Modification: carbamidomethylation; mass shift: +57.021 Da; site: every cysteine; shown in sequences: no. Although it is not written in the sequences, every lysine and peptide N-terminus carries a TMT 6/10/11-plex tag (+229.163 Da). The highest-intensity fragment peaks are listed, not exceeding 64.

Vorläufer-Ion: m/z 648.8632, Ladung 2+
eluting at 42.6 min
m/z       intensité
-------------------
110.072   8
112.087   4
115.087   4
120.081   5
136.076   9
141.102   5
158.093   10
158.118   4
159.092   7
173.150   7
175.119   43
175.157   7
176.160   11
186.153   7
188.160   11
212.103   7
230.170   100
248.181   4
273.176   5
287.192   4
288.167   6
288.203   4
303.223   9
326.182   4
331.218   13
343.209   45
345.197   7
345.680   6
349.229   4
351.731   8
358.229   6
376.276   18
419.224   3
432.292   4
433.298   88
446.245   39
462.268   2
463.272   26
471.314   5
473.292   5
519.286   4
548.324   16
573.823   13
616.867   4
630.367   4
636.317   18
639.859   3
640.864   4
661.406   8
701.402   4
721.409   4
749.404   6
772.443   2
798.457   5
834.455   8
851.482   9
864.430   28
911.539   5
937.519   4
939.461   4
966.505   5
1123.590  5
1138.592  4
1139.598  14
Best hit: TDW(+3.99)LDGK (fairly high)
Molecular formula: C52[13C]8H95N11[15N]2O18
Theoretical neutral mass: 1295.7127 Da
Intensity explained: 51%
Cleavages seen: 6 of 6
Assigned peaks: intact tag = 230.170, y2 = 433.298, b2 = 446.245, b5 = 864.430, b3 = 636.317, y1 = 376.276, y3 = 548.324, b1 = 331.218, y5 = 851.482, a1 = 303.223, y5-17 = 834.455, y4 = 661.406, immonium W = 159.092, b4 = 749.404, y6 = 966.505, a4 = 721.409, precursor-18^2 = 639.859

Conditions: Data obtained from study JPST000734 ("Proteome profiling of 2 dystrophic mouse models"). The biological source of the sample is Mus musculus. The sample: strain: C57BL/6 background; material: tibialis anterior muscle; health: mixed: healthy and Duchenne muscular dystrophy models; time: 16 weeks of age; multiplexed genotypes: wild type, mdx, mdx52 (3 mice each); fraction: IEF fraction 28. Protein digestion was performed with trypsin. Instrument = Q Exactive; fragmentation = HCD.